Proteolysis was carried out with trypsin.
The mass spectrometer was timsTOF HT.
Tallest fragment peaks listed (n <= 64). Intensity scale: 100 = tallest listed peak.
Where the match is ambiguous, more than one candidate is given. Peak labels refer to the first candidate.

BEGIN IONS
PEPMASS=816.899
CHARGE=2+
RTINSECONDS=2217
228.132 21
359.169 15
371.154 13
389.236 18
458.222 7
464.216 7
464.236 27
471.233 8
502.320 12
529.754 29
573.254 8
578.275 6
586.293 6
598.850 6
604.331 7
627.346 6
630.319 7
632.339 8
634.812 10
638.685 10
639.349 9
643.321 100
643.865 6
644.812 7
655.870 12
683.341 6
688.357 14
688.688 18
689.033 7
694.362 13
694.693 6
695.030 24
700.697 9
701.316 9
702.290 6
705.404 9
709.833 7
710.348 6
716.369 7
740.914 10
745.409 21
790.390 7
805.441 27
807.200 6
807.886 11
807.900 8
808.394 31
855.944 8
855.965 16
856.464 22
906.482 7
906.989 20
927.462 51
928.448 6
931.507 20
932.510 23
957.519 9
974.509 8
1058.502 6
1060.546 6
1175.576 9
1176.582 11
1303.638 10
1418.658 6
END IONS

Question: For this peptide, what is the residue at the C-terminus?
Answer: Lysine (K)

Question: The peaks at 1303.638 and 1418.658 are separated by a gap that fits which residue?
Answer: The separation is 115.020, consistent with aspartate (D) at residue mass 115.027.

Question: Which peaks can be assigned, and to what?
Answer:
y3: 389.24
b4: 458.22
y4: 502.32
b5: 573.25
y11-H2O^2: 643.32
y12-NH3^2: 701.32
b6: 702.29
y12^2: 709.83
y6: 745.41
prec-H2O^2: 807.90
prec-NH3^2: 808.39
y8: 931.51
y8 M+1: 932.51
y9: 1060.55
y10: 1175.58
y10 M+1: 1176.58
y11: 1303.64
y12: 1418.66

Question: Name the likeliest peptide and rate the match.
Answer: LTDQDESVNEIIEK (prob. 99%)

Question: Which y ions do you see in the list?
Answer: y3, y4, y6, y8, y9, y10, y11 and y12.

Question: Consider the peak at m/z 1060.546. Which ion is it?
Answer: At m/z 1060.546 the ion is y9, which denotes the last 9 residues (ESVNEIIEK), charge 1+.